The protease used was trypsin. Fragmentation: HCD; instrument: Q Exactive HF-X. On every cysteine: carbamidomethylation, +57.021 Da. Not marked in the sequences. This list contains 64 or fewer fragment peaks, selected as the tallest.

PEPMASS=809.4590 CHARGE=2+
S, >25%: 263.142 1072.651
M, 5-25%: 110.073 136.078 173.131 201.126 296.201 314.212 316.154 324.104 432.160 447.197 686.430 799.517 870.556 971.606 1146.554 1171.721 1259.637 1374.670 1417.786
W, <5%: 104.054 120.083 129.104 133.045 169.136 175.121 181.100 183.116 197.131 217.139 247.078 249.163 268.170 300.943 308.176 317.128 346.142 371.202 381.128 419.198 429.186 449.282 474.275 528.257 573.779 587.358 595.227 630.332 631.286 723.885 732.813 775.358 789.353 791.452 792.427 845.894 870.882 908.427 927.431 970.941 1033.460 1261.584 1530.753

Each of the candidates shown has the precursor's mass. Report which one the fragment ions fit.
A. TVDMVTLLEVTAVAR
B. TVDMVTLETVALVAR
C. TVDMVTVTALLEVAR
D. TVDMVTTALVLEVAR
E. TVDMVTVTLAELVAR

D; TVDMVTTALVLEVAR. Matched ions (b and y): 8 for A, 8 for B, 10 for C, 13 for D and 9 for E.

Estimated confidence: 99%
Peak labels: 104.054 -> M immonium, 173.131 -> a2, 175.121 -> y1, 183.116 -> b2-18, 201.126 -> b2, 316.154 -> b3, 429.186 -> b4-18, 447.197 -> b4, 474.275 -> y4, 528.257 -> b5-18, 587.358 -> y5, 686.430 -> y6, 799.517 -> y7, 870.556 -> y8, 971.606 -> y9, 1072.651 -> y10, 1171.721 -> y11, 1417.786 -> y13